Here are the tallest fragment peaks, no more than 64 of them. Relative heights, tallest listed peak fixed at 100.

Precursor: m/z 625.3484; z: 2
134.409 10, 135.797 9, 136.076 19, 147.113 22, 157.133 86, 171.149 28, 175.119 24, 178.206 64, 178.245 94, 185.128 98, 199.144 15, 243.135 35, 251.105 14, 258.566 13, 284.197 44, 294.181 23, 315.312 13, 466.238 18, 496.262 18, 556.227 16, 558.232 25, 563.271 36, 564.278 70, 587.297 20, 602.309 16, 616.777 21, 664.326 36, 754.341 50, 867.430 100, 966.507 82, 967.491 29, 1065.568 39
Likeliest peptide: ALVVLEEMAFK (very strong, 99%)
Modifications: none
Elemental formula: C58H96N12O16S
Precursor mass error: +2.8 ppm
Bond coverage: 7 of 10
Stretches of unproven order: A1-L2, M8-A9
Labelled peaks: {"y7": 867.430, "b2": 185.128, "a2": 157.133, "y8": 966.507, "y6": 754.341, "b3": 284.197, "y9": 1065.568, "int LE": 243.135, "int VV-CO": 171.149, "y2": 294.181, "y1": 147.113, "y4": 496.262, "int VV": 199.144}

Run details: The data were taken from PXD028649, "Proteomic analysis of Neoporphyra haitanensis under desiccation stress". Sample: Pyropia haitanensis. Sample conditions: material: thalli; treatment: desiccation to 5% relative water content. Enzyme used for proteolysis: trypsin. Run on Orbitrap Fusion Lumos, fragmented with HCD.